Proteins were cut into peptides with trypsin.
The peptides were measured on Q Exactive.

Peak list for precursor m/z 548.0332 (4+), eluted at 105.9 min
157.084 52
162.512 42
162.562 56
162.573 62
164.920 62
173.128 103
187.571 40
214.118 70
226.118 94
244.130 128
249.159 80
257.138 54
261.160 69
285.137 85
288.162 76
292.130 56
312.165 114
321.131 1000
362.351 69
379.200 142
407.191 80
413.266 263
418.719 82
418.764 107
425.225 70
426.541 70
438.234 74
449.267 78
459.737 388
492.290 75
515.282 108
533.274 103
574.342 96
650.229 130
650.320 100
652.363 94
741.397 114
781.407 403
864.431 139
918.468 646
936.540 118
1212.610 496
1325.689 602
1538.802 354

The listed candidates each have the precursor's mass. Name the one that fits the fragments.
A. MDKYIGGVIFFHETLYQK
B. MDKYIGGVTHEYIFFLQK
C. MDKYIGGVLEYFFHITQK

MDKYIGGVIFFHETLYQK, listed as A. b and y ions with a match: 11 for A, 4 for B and 5 for C.

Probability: 0.99
Fragment ions: [(214.118, "internal GGV"), (244.130, "internal DK"), (257.138, "internal FH-CO"), (261.160, "internal IF"), (285.137, "internal FH"), (292.130, "internal YQ"), (407.191, "internal DKY"), (438.234, "y3"), (459.737, "y7++"), (533.274, "y8++"), (652.363, "y5"), (741.397, "y12++"), (781.407, "y6"), (864.431, "b8"), (918.468, "y7"), (1212.610, "y9"), (1325.689, "y10"), (1538.802, "y13")]